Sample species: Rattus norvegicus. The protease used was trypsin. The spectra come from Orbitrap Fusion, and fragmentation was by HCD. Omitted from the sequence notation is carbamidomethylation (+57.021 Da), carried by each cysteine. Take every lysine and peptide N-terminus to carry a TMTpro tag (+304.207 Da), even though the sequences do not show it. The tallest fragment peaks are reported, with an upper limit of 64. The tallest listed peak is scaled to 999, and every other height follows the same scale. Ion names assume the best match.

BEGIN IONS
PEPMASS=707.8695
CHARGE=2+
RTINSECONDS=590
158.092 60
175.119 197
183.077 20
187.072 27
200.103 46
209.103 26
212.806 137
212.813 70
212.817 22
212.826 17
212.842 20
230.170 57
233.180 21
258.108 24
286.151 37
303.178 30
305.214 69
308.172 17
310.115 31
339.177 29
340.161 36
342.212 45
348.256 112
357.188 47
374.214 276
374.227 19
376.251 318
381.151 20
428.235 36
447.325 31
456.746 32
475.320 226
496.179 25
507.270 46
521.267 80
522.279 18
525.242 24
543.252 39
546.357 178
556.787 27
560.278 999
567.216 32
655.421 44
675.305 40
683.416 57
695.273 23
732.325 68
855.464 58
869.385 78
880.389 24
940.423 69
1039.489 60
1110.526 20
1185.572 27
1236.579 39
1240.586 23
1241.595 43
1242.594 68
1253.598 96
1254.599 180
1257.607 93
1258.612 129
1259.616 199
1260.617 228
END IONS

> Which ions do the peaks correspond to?
158.092 y(1)-NH3, 175.119 y(1), 187.072 int GE, 200.103 int AQ, 209.103 int AH, 258.108 int GEA, 286.151 y(2)-NH3, 303.178 y(2), 305.214 cleaved tag, 308.172 int VAH, 310.115 int HGD, 348.256 a(1), 357.188 y(3)-NH3, 374.214 y(3), 376.251 b(1), 381.151 int AHGD, 428.235 b(6) 2+, 447.325 a(2), 456.746 b(7) 2+, 475.320 b(2), 521.267 b(8) 2+, 543.252 y(5)-NH3, 546.357 b(3), 556.787 b(9) 2+, 560.278 y(5), 655.421 a(4), 675.305 y(6), 683.416 b(4), 732.325 y(7), 855.464 b(6), 869.385 y(8), 940.423 y(9), 1039.489 y(10)

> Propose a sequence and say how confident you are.
AVAHGDGEAQR
Probability correct: 0.99